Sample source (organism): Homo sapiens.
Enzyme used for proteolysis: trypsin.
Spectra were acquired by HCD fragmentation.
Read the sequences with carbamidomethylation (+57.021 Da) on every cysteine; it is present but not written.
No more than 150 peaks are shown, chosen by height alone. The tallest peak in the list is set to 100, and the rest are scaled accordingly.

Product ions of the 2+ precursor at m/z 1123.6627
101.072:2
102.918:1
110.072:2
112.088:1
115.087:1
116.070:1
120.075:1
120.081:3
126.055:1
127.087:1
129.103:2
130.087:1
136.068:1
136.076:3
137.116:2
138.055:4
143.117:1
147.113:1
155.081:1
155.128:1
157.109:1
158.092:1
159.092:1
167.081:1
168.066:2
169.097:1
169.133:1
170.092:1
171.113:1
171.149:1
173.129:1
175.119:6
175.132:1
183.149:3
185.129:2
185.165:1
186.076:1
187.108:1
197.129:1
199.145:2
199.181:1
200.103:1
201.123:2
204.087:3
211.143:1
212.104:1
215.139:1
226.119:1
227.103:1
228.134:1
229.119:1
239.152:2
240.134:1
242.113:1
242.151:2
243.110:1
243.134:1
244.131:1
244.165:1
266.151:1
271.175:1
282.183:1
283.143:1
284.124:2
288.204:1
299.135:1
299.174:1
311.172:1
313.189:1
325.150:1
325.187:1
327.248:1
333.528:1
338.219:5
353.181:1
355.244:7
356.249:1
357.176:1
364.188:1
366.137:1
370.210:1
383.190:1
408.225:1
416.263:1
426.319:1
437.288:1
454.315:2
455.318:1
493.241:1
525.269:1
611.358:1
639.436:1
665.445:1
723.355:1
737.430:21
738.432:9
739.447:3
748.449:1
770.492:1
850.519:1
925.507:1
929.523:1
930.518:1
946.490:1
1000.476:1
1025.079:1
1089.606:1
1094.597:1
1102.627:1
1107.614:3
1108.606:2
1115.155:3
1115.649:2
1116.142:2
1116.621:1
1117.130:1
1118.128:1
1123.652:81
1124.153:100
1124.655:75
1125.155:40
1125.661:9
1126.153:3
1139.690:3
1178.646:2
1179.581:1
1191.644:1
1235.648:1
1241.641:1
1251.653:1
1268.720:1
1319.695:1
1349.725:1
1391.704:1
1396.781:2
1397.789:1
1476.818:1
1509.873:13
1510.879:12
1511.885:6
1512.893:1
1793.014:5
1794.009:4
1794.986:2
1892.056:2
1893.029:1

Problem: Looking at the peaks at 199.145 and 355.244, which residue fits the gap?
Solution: The step is 156.099; arginine (R) has residue mass 156.101 and matches it.

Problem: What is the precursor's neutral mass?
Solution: Neutral mass: 2245.311 Da; formula: (m/z − 1.00728) × 2.

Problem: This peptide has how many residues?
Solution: Residue count: 22.

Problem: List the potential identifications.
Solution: VVRVPADLGAEAGLQQLLGALR
Assignment confidence: 0.99

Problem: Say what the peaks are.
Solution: 175.119 is y1 +R, 288.204 is y2 +L, 416.263 is y4 +GA, 770.492 is y7 +QLL, 1139.690 is y11, 1268.720 is y12 +E, 1396.781 is y14 +GA, 1509.873 is y15 +L, 1793.014 is y18 +PAD, 1892.056 is y19 +V, 199.145 is b2 +VV, 355.244 is b3 +R, 454.315 is b4 +V, 737.430 is b7 +PAD, 850.519 is b8 +L, 1107.614 is b11 +GAE, 1178.646 is b12 +A, 1476.818 is b15 +GLQ, 157.109 is y1-H2O, 158.092 is y1-NH3, 271.175 is y2-NH3, 338.219 is b3-NH3, 437.288 is b4-NH3, 1089.606 is b11-H2O, 171.149 is a2, 327.248 is a3, 426.319 is a4, 1115.155 is parent-NH3 2+, 1123.652 is parent 2+, 143.117 is internal-LG-CO, 169.097 is internal-PA, 169.133 is internal-VP-CO, 171.113 is internal-LG, 185.129 is internal-AL, 197.129 is internal-VP, 201.123 is internal-DL-CO, 229.119 is internal-DL, 242.151 is internal-LQ, 284.124 is internal-PAD, 299.174 is internal-GLQ, 357.176 is internal-ADLG, 370.210 is internal-LQQ, 383.190 is internal-VPAD, 525.269 is internal-PADLGA, 101.072 is immonium Q, 112.088 is immonium R-NH3, 356.249 is b3 isotope, 455.318 is b4 isotope, 738.432 is b7 isotope, 1115.649 is parent-NH3 2+ isotope, 1116.142 is parent-NH3 2+ 2nd isotope, 1124.153 is parent 2+ isotope, 1124.655 is parent 2+ 2nd isotope, 1125.155 is parent 2+ 3rd isotope, 1397.789 is y14 isotope, 1510.879 is y15 isotope, 1511.885 is y15 2nd isotope, 1512.893 is y15 3rd isotope, 1794.009 is y18 isotope

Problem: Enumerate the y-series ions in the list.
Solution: y1, y2, y4, y7, y11, y12, y14, y15, y18 and y19.